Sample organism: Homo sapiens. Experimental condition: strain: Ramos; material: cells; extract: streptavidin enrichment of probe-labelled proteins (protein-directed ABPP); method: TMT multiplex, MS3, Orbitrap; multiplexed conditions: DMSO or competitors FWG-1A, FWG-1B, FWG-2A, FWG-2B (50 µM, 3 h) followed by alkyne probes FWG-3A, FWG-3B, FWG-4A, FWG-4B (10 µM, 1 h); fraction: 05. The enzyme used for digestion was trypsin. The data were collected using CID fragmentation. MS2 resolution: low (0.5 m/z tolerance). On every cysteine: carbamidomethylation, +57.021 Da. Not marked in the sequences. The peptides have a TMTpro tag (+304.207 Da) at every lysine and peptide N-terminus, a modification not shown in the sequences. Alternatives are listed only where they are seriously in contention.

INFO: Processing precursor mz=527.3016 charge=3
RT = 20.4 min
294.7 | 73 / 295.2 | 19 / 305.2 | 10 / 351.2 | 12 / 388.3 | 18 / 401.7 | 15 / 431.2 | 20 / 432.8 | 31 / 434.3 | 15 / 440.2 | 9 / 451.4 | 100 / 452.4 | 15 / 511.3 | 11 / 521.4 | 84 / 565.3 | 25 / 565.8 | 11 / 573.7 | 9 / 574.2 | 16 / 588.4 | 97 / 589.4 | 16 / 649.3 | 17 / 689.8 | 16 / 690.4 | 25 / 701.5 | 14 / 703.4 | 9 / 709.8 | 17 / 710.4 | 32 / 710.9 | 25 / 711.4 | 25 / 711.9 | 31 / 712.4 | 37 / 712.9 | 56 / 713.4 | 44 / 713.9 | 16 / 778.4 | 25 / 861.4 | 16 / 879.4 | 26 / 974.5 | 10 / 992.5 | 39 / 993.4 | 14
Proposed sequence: ESQETLHK
ID confidence: 99%
Modified residues: only the fixed ones
Precursor mass error: -2.1 ppm
Matched intensity: 52%
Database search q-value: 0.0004
Source protein: Integrin alpha-L (ITGAL, P20701)
Protein positions: 294-301
Protein's organism: Homo sapiens
Order not fixed by the main ion series: S2-Q3
Peak assignments:
m/z 451.4: y1
m/z 588.4: y2
m/z 294.7: y2^2+
m/z 992.5: b6
m/z 879.4: b5
m/z 778.4: b4
m/z 565.3: b7^2+
m/z 431.2: b5-H2O^2+
m/z 649.3: b3
m/z 861.4: b5-H2O
m/z 589.4: y2 isotope
m/z 574.2: y7^2+
m/z 452.4: y1 isotope
m/z 434.3: b1
m/z 401.7: y4^2+
m/z 993.4: b6 isotope
m/z 701.5: y3
m/z 351.2: y3^2+
m/z 974.5: b6-H2O
m/z 440.2: b5^2+